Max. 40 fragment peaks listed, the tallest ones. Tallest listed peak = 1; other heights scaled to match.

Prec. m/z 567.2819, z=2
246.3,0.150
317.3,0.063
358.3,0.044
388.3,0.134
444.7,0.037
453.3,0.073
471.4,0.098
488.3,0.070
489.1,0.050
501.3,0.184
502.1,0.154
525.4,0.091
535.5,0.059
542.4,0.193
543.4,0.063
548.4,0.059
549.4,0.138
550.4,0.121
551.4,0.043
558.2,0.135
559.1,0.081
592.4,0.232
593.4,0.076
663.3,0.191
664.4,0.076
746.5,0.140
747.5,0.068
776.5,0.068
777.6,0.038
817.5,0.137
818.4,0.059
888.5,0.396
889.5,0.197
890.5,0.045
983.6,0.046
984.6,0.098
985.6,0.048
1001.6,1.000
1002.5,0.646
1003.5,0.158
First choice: NVGSLAGM[Oxidation]AALN (99%)
PTMs: oxidation on M8
Chemical formula: C46H80N14O17S
Theoretical neutral mass: 1132.5547 Da
Bonds covered: 8 of 11
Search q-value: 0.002
Protein's organism: Homo sapiens
Neutral mass: 1132.549 Da
Annotation:
246.3,0.150 <y2+>
317.3,0.063 <y3+>
358.3,0.044 <b4+>
388.3,0.134 <y4+>
444.7,0.037 <?>
453.3,0.073 <b5-H2O+>
471.4,0.098 <b5+>
488.3,0.070 <?>
489.1,0.050 <?>
501.3,0.184 <?>
502.1,0.154 <?>
525.4,0.091 <b6-NH3+>
535.5,0.059 <y5+>
542.4,0.193 <b6+>
543.4,0.063 <b6+ M+1>
548.4,0.059 <?>
549.4,0.138 <?>
550.4,0.121 <?>
551.4,0.043 <?>
558.2,0.135 <precursor-H2O++>
559.1,0.081 <?>
592.4,0.232 <y6+>
593.4,0.076 <y6+ M+1>
663.3,0.191 <y7+>
664.4,0.076 <y7+ M+1>
746.5,0.140 <b8+>
747.5,0.068 <b8+ M+1>
776.5,0.068 <y8+>
777.6,0.038 <y8+ M+1>
817.5,0.137 <b9+>
818.4,0.059 <b9+ M+1>
888.5,0.396 <b10+>
889.5,0.197 <b10+ M+1>
890.5,0.045 <?>
983.6,0.046 <b11-H2O+>
984.6,0.098 <b11-NH3+>
985.6,0.048 <b11-NH3+ M+1>
1001.6,1.000 <b11+>
1002.5,0.646 <b11+ M+1>
1003.5,0.158 <?>

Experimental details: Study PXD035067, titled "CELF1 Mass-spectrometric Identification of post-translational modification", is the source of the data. The sample is from Homo sapiens. Conditions of this sample: strain: MCF-10A; material: cells, GFP-CELF1 immunoprecipitate gel band; genotype: overexpression of GFP-tagged wild-type CELF1; extract: chymotrypsin digest. Enzyme: chymotrypsin. The mass spectrometer used was Orbitrap Fusion Lumos, with CID as the fragmentation method. Fragment m/z values are accurate only to about 0.5.